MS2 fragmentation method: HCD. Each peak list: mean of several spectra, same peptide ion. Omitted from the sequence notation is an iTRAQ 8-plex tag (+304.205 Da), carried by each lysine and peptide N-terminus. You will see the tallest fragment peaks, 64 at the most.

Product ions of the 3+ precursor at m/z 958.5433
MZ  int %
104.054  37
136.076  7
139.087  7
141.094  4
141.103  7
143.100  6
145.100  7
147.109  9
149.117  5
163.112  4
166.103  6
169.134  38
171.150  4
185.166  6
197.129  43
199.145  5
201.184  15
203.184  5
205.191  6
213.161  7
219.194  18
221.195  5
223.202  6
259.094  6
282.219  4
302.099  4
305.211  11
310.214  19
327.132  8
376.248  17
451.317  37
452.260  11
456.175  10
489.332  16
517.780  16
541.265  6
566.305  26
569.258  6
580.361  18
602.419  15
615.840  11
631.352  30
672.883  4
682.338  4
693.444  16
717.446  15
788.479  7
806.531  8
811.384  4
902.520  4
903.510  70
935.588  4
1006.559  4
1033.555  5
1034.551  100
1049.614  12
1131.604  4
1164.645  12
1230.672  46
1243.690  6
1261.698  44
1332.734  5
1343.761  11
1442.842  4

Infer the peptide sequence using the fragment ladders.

A precursor at m/z 958.5433 with charge 3+ means a neutral mass of 2872.608 Da.

With water plus a proton (19.018) as the starting point, the y ladder from the C-terminus reads:
y1 451.317: +432.299 = K(+304.21)
y2 580.361: +129.044 = E
y3 693.444: +113.083 = L/I
y4 806.531: +113.087 = L/I
y6 1049.614: +243.083 = a gap, perhaps D + Q, or E + N, or G + W
y7 1164.645: +115.031 = perhaps D
y8 1261.698: +97.053 = P
y9 1332.734: +71.036 = A
Spacing between the final y ion and MH+: 1540.88 = a gap of unknown composition

The b series is read from the N-terminus and starts from a proton (1.007):
b1 376.248: +375.241 = A with the terminal +304.21
b2 489.332: +113.084 = L/I
b3 602.419: +113.087 = L/I
b4 717.446: +115.027 = D
b5 788.479: +71.033 = A
b6 903.510: +115.031 = D
b7 1034.551: +131.041 = M
b8 1131.604: +97.053 = P
b9 1230.672: +99.068 = V
b10 1343.761: +113.089 = L/I

Between the cleavages of b 1343.761 and y 1332.734, by the precursor mass: 198.13 = perhaps V + V

Partial sequence: ALLDADMPVL<198.13>AP<115.031><243.083>LLEK. Each L may be isoleucine.

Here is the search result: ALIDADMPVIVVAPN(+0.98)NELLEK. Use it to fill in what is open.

198.13: VV, 198.137 by calculation
115.031: N(+0.98), 115.027 by calculation
243.083: NE, 243.086 by calculation
Its calculated mass is 2872.608 Da, and the precursor gives 2872.608.

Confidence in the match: very likely
Interpreted peaks: 451.317 -> y1 | 580.361 -> y2 | 693.444 -> y3 | 806.531 -> y4 | 1049.614 -> y6 | 1164.645 -> y7 | 1261.698 -> y8 | 631.352 -> y8++ | 1332.734 -> y9 | 376.248 -> b1 | 489.332 -> b2 | 602.419 -> b3 | 717.446 -> b4 | 788.479 -> b5 | 903.510 -> b6 | 1034.551 -> b7 | 1131.604 -> b8 | 1230.672 -> b9 | 1343.761 -> b10 | 1243.690 -> y8-H2O | 1006.559 -> a7 | 169.134 -> PV-CO internal | 171.150 -> VV-CO internal | 185.166 -> VI-CO internal | 197.129 -> PV internal | 199.145 -> VV internal | 213.161 -> VI internal | 302.099 -> DAD internal | 310.214 -> PVI internal | 327.132 -> PN(+0.98)N internal | 456.175 -> PN(+0.98)NE internal | 569.258 -> PN(+0.98)NEL internal | 682.338 -> PN(+0.98)NELL internal | 104.054 -> immonium M | 305.211 -> intact tag